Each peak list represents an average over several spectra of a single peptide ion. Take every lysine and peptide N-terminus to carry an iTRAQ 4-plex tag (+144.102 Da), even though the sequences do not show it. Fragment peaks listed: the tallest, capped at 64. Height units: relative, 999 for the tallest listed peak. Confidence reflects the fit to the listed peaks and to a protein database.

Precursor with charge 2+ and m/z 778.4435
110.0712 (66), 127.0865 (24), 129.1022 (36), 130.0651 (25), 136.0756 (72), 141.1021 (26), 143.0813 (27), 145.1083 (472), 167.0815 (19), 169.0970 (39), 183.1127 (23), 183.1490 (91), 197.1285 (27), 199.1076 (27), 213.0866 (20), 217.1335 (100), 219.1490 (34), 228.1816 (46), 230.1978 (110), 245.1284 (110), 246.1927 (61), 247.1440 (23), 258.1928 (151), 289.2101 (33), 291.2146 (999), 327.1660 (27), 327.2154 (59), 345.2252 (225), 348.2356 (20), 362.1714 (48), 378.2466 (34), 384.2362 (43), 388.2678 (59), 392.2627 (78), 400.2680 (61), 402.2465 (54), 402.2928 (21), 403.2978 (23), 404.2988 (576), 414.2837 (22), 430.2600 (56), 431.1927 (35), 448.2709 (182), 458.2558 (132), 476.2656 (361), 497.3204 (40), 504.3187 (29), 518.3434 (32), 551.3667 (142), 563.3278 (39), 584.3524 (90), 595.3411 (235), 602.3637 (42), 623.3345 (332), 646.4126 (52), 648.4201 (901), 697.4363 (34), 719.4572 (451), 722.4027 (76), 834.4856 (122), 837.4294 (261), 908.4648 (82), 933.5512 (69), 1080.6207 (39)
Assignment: ISMFVDAPFIK [secure]
Modified residues: only the fixed ones
Molecular formula: C69[13C]6H118N14[15N]2O17S
Matched intensity: 81%
Order not shown by the fragments: none
Peaks accounted for: 141.1021: internal AP-CO, 145.1083: whole tag, 169.0970: internal AP, 217.1335: internal PF-CO, 219.1490: internal FV-CO, 230.1978: a1, 245.1284: internal PF, 247.1440: internal FV, 258.1928: b1, 291.2146: y1, 327.2154: b2-H2O, 345.2252: b2, 362.1714: internal FVD, 404.2988: y2, 431.1927: internal DAPF, 448.2709: a3, 458.2558: b3-H2O, 476.2656: b3, 551.3667: y3, 595.3411: a4, 623.3345: b4, 648.4201: y4, 719.4572: y5, 722.4027: b5, 834.4856: y6, 837.4294: b6, 908.4648: b7, 933.5512: y7, 1080.6207: y8

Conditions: The sample derives from Plasmodium falciparum. The spectra were recorded with HCD fragmentation.